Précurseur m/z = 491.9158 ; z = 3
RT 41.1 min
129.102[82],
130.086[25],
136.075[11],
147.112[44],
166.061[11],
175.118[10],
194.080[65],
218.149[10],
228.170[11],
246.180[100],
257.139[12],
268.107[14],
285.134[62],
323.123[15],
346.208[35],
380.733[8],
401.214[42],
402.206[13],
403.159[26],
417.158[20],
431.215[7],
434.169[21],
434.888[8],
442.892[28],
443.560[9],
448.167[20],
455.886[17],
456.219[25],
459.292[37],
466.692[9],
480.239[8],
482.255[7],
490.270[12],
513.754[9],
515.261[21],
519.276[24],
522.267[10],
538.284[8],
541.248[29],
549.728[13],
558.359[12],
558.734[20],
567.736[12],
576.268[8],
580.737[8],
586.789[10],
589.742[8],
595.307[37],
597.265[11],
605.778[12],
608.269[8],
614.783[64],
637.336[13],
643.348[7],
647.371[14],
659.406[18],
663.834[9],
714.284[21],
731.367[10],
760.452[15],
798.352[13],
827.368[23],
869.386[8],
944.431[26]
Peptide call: FHNGEELKASDVK
How sure: 0.99
PTMs: none | Elemental formula: C64H100N18O22 | Calculated monoisotopic mass: 1472.7260 Da | Precursor error: -0.3 ppm | Explained intensity: 47% | Bond coverage: 9 of 12 | Measured neutral mass: 1472.726 Da | Order not shown by the fragments: G4-E6, S10-D11
Interpreted peaks:
129.102  y(1)-H2O
130.086  y(1)-NH3
147.112  y(1)
228.170  y(2)-H2O
246.180  y(2)
257.139  a(2)
285.134  b(2)
380.733  y(7) 2+
431.215  y(4)-NH3
442.892  y(12) 3+
513.754  b(9) 2+
519.276  y(5)
538.284  y(10) 2+
586.789  y(11)-NH3 2+
595.307  y(11) 2+
605.778  b(11)-H2O 2+
614.783  b(11) 2+
647.371  y(6)
663.834  y(12) 2+
714.284  b(6)
760.452  y(7)
827.368  b(7)

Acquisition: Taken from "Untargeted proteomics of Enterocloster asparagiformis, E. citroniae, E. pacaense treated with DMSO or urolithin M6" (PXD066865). Digestion was done with trypsin. The spectra were recorded on Orbitrap Fusion.